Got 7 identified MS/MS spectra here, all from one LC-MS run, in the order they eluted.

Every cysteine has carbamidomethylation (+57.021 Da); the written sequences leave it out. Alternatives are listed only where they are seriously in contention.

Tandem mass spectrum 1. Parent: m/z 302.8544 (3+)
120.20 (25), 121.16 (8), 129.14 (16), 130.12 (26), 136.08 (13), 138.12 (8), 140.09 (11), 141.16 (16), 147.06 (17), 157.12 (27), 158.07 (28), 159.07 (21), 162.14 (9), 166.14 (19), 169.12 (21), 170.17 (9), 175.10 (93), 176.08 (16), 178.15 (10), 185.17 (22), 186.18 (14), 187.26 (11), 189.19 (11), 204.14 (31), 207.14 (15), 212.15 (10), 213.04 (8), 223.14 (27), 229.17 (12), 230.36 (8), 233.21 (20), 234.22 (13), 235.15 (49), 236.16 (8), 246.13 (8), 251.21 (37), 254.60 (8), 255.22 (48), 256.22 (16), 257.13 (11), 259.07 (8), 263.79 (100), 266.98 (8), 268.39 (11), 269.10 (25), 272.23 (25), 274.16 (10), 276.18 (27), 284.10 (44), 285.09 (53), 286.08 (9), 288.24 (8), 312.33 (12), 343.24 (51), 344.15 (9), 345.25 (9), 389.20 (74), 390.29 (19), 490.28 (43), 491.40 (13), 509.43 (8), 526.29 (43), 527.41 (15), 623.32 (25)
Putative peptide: VLAPHLTR (confidence 0.99)
Matched peaks: 157.12 = y1-H2O, 158.07 = y1-NH3, 175.10 = y1, 185.17 = a2, 259.07 = y2-NH3, 263.79 = y4 2+, 276.18 = y2, 284.10 = b3, 312.33 = y5 2+, 389.20 = y3, 390.29 = y3 M+1, 526.29 = y4, 527.41 = y4 M+1, 623.32 = y5

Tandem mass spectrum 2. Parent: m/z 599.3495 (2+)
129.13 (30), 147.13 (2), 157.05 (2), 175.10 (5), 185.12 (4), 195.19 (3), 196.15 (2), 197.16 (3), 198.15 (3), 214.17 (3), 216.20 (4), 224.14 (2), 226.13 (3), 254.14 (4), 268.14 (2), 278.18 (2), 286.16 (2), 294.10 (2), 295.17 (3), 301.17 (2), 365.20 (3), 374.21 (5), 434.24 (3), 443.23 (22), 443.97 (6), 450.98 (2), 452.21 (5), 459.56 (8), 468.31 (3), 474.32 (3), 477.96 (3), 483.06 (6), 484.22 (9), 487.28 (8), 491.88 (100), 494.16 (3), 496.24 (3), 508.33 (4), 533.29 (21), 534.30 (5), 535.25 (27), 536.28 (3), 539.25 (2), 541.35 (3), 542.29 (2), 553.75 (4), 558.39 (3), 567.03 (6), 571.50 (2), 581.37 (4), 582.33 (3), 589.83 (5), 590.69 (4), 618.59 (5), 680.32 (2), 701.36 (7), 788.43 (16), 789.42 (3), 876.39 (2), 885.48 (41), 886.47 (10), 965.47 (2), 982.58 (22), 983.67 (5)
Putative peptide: SKPPSTLLAAGR (confidence 0.98)
Matched peaks: 157.05 = y1-H2O, 175.10 = y1, 214.17 = y2-H2O, 216.20 = b2, 286.16 = y3-NH3, 295.17 = b3-H2O, 374.21 = y4, 443.23 = y9 2+, 487.28 = y5, 491.88 = y10 2+, 581.37 = b6-NH3, 701.36 = y7, 788.43 = y8, 789.42 = y8 M+1, 885.48 = y9, 886.47 = y9 M+1, 982.58 = y10, 983.67 = y10 M+1

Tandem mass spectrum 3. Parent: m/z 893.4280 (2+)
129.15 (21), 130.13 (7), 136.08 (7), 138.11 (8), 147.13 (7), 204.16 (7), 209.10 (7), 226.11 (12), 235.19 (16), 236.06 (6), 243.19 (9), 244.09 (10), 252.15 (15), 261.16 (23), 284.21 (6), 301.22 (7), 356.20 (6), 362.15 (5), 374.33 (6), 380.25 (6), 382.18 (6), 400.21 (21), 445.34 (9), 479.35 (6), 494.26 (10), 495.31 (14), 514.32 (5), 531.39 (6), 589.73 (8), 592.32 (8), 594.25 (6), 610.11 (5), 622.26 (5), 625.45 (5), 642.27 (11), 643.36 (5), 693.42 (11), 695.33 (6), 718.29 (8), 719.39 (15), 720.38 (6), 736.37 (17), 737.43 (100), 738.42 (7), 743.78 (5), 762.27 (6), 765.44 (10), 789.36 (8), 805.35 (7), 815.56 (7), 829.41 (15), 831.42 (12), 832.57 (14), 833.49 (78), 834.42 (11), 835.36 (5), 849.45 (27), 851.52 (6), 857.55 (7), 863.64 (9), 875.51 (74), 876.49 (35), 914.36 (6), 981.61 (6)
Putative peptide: VYHNQYSTNSFALNK (confidence 0.99)
Matched peaks: 129.15 = y1-H2O, 136.08 = imm(Y), 147.13 = y1, 235.19 = a2, 243.19 = y2-H2O, 244.09 = y2-NH3, 261.16 = y2, 356.20 = y3-H2O, 374.33 = y3, 382.18 = b3-H2O, 400.21 = b3, 445.34 = y4, 514.32 = b4, 592.32 = y5, 625.45 = b5-NH3, 642.27 = b5, 643.36 = b5 M+1, 805.35 = b6, 875.51 = b7-NH3, 876.49 = b7-NH3 M+1, 981.61 = y9

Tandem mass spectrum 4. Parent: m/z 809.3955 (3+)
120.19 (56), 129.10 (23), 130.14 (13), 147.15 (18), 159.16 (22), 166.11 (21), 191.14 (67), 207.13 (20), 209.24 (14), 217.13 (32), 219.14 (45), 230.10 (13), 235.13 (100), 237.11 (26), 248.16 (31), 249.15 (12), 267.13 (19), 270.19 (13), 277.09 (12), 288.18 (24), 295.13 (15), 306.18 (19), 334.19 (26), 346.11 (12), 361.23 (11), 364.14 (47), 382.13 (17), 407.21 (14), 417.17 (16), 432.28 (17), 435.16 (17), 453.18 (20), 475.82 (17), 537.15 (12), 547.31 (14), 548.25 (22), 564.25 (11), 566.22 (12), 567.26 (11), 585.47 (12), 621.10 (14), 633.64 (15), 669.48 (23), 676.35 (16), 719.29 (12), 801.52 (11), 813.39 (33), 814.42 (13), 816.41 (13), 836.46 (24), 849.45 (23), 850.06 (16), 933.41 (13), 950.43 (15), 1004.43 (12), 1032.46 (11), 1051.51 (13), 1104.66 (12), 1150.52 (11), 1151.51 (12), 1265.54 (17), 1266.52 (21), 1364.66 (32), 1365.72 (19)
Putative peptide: FASEFFPHVVDVTHHEDALTK (confidence 0.99)
Matched peaks: 120.19 = imm(F), 129.10 = y1-H2O, 147.15 = y1, 191.14 = a2, 217.13 = y4 2+, 219.14 = b2, 230.10 = y2-H2O, 248.16 = y2, 288.18 = b3-H2O, 306.18 = b3, 361.23 = y3, 407.21 = a4 or y7 2+, 417.17 = b4-H2O, 432.28 = y4, 435.16 = b4, 475.82 = y8 2+, 547.31 = y5, 564.25 = b5-H2O, 633.64 = y11 2+, 676.35 = y6, 813.39 = y7, 814.42 = y7 M+1, 849.45 = y15 2+, 933.41 = y8-NH3, 950.43 = y8, 1051.51 = y9, 1104.66 = y19 2+, 1150.52 = y10, 1265.54 = y11, 1364.66 = y12, 1365.72 = y12 M+1

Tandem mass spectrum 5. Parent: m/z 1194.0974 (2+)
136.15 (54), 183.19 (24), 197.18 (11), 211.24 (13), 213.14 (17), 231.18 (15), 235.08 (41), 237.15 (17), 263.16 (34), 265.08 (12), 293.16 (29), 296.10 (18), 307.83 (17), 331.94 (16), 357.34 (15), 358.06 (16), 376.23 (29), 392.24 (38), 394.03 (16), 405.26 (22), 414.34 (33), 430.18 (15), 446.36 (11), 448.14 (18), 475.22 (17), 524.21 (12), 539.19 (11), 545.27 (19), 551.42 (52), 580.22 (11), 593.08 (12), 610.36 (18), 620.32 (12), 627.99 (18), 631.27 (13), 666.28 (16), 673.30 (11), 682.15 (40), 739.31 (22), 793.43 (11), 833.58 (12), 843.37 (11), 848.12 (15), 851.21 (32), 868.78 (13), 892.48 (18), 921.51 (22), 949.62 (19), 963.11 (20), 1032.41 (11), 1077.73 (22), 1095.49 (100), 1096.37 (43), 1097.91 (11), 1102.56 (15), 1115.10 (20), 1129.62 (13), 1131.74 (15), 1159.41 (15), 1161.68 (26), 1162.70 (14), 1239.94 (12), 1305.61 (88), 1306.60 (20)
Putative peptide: VYETYESPLPIPFGQDHGPLK (confidence 0.90)
Matched peaks: 136.15 = imm(Y), 235.08 = a2, 263.16 = b2, 357.34 = y3, 392.24 = b3, 414.34 = y4, 475.22 = b4-H2O, 551.42 = y5, 666.28 = y6, 851.21 = y8, 1095.49 = y10, 1096.37 = y10 M+1, 1161.68 = b10-H2O, 1162.70 = b10-H2O M+1, 1305.61 = y12, 1306.60 = y12 M+1

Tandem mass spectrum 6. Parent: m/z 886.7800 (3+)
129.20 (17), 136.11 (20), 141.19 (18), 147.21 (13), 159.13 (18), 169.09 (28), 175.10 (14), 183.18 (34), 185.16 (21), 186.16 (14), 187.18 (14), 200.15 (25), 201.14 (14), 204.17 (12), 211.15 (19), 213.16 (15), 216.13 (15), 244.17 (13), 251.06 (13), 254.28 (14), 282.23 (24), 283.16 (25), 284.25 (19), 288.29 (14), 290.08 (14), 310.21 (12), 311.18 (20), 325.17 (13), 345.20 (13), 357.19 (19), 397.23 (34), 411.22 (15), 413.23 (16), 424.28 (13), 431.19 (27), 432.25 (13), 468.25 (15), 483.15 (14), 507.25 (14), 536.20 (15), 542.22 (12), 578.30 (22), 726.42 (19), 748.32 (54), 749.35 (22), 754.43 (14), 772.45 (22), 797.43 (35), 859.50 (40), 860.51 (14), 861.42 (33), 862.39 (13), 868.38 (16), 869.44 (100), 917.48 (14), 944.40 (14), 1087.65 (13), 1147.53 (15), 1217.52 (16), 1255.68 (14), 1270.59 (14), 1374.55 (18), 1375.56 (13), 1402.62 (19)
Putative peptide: DYTRPDLPSGDGQPALDPAIAAAFAK selected as M+1 (confidence 0.90)
Matched peaks: 136.11 = imm(Y), 147.21 = y1, 183.18 = y3 2+, 200.15 = y2-H2O, 251.06 = a2, 254.28 = y5 2+, 431.19 = b7 2+, 507.25 = y5, 536.20 = b4, 578.30 = y6, 748.32 = b6, 749.35 = b6 M+1, 859.50 = y9, 860.51 = y9 M+1, 861.42 = b7, 862.39 = b7 M+1, 1087.65 = y11, 1147.53 = b23 2+, 1217.52 = b11, 1255.68 = y13, 1402.62 = b13

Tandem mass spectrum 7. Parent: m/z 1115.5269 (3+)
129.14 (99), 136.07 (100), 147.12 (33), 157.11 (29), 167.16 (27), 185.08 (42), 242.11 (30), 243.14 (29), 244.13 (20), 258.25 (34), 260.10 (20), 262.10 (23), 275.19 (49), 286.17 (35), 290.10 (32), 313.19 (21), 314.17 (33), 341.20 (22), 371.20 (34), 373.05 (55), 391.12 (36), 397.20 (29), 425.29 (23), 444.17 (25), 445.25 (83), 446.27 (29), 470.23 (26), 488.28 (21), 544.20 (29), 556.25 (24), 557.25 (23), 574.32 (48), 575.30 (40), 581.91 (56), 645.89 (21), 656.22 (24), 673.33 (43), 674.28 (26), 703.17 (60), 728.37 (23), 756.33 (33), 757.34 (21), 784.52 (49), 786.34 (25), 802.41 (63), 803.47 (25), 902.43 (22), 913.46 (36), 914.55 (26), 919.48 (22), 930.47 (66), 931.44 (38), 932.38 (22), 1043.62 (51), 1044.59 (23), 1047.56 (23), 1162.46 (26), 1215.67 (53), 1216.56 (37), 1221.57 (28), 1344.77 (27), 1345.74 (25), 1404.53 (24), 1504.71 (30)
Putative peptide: SSPSFSSLHYQDAGNYVCETALQEVEGLKK (confidence 0.90)
Matched peaks: 129.14 = y1-H2O, 136.07 = imm(Y), 147.12 = y1, 157.11 = b2-H2O, 275.19 = y2, 371.20 = y3-NH3, 397.20 = b8 2+, 445.25 = y4, 446.27 = y4 M+1, 488.28 = b5-H2O, 556.25 = y5-H2O, 574.32 = y5, 673.33 = y6, 802.41 = y7, 803.47 = y7 M+1, 902.43 = a9, 930.47 = y8, 931.44 = y8 M+1, 1043.62 = y9, 1044.59 = y9 M+1, 1215.67 = y11, 1216.56 = y11 M+1, 1221.57 = b11, 1344.77 = y12, 1345.74 = y12 M+1, 1504.71 = y13

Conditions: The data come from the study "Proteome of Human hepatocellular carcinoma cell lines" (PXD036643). Taxonomy: Homo sapiens. Experimental condition: run type: fraction series; strain: HCCLM3; material: cultured cells; health: hepatocellular carcinoma; medium: DMEM with 10% fetal bovine serum; extract: whole-cell lysate tryptic peptides, high-pH reversed-phase fractionated; fraction: 5. The peptides result from digestion with trypsin. Instrument: Q Exactive HF (fragmentation by HCD). Low-resolution MS/MS; allow 0.5 m/z on fragment masses.